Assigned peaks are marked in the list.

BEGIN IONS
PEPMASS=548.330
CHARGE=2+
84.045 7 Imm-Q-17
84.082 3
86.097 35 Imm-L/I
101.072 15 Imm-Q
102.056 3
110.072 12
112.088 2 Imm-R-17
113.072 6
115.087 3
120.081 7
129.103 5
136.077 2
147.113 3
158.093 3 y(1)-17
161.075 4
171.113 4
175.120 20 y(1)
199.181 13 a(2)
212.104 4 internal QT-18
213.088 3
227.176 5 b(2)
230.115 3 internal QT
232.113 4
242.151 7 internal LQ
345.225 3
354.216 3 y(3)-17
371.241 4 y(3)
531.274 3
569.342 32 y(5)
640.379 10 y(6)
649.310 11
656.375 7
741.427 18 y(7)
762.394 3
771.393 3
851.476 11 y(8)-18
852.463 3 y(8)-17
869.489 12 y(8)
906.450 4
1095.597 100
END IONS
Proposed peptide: LLQTAPTPVR
Chance of being right: 0.99
PTMs: none
Chemical formula: C49H86N14O14
Monoisotopic mass: 1094.6448 Da
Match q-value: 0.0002
Source protein: Transposase IS701-like DDE domain-containing protein (SRIMR7_23795, A0ABY3Z9Q9)
Taxon: Streptomyces rimosus
Precursor neutral mass: 1094.645 Da
Order taken from the database: P6-T7, P8-V9

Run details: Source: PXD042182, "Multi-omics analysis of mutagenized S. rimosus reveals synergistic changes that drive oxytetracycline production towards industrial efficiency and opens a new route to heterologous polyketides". organism=Streptomyces rimosus subsp. rimosus. Experimental condition: material: cells. Protein digestion was performed with trypsin. Instrument used: Q Exactive HF. The software merged each recognised isotope cluster into one peak at charge 1.